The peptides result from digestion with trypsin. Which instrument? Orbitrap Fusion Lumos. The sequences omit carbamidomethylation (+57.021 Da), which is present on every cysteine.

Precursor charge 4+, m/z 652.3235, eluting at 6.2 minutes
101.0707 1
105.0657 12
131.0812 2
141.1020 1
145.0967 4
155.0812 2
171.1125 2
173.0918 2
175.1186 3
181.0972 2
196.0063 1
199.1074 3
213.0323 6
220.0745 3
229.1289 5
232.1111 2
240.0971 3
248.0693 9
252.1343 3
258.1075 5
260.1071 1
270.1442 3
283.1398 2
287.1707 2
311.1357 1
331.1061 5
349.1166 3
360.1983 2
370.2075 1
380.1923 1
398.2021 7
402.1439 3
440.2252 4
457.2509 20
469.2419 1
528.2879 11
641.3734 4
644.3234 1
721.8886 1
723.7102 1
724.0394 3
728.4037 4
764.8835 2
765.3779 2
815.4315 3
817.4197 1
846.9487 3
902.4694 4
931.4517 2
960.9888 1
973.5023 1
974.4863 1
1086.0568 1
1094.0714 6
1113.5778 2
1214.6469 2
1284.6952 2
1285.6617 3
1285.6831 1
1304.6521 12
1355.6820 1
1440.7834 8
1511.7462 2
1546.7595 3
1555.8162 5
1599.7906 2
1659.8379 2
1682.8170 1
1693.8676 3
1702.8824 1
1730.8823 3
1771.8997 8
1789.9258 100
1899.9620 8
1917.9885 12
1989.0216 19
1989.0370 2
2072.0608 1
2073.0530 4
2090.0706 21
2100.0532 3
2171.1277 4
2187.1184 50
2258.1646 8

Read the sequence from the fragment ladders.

Precursor m/z 652.3235 at 4+ works out to 2605.265 Da neutral mass.

y ions, from the C-terminus, starting at water plus a proton (19.018):
y1 175.1186: +156.1008 = R
y3 360.1983: +185.0797 = maybe A + N, or G + Q; order not shown
y4 457.2509: +97.0526 = P
y5 528.2879: +71.0370 = A
y6 641.3734: +113.0855 = L/I
y7 728.4037: +87.0303 = S
y8 815.4315: +87.0278 = S
y9 902.4694: +87.0379 = S
y10 973.5023: +71.0329 = A
y 1284.6952: +311.1929 = residues not identified by this step
y 1440.7834: +156.0882 = R
y 1555.8162: +115.0328 = D
y 1789.9258: +234.1096 = maybe A + Y, or F + S, or H + P; order not shown
y 1917.9885: +128.0627 = Q
y 1989.0216: +71.0331 = A
y 2090.0706: +101.0490 = T
y 2187.1184: +97.0478 = P
y 2258.1646: +71.0462 = A
Going from the last y ion to the whole peptide (MH+): 348.11 = residues not identified by this step

Take a proton (1.007) as the start and read the b series from the N-terminus:
b2 248.0693: +247.0620 = maybe C(+57.02) + S; order not shown
b3 349.1166: +101.0473 = T

These singly charged ions give only part of the sequence: {247.0620}TAPTAQ{234.1096}DR{311.1929}ASSSLAP{185.0797}R. Any L could be I.

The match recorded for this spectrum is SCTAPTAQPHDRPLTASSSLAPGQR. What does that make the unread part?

247.0620 = SC(+57.02) (calculated 247.063)
234.1096 = PH (calculated 234.112)
311.1929 = PLT (calculated 311.185)
185.0797 = GQ (calculated 185.080)
The whole peptide comes to 2605.267 Da, against 2605.265 measured.

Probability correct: 99%
Ion assignments: y1 (175.1186), y3 (360.1983), y4 (457.2509), y4²⁺ (229.1289), y5 (528.2879), y6 (641.3734), y7 (728.4037), y8 (815.4315), y9 (902.4694), y10 (973.5023), y13 (1284.6952), y14 (1440.7834), y15 (1555.8162), y16²⁺ (846.9487), y17 (1789.9258), y18 (1917.9885), y19 (1989.0216), y20 (2090.0706), y21 (2187.1184), y21²⁺ (1094.0714), y22 (2258.1646), b2 (248.0693), b3 (349.1166), y4-NH3 (440.2252), y18-H2O (1899.9620), y20-H2O (2072.0608), y20-NH3 (2073.0530), b3-H2O (331.1061), b4-H2O (402.1439), a2 (220.0745), internal TA-CO (145.0967), internal PG (155.0812), internal PT-CO (171.1125), internal TA (173.0918), internal PT-H2O (181.0972), internal PT (199.1074), internal TAP-H2O (252.1343), internal TAP (270.1442), internal PGQ (283.1398), internal PTAQ (398.2021), imm(Q) (101.0707)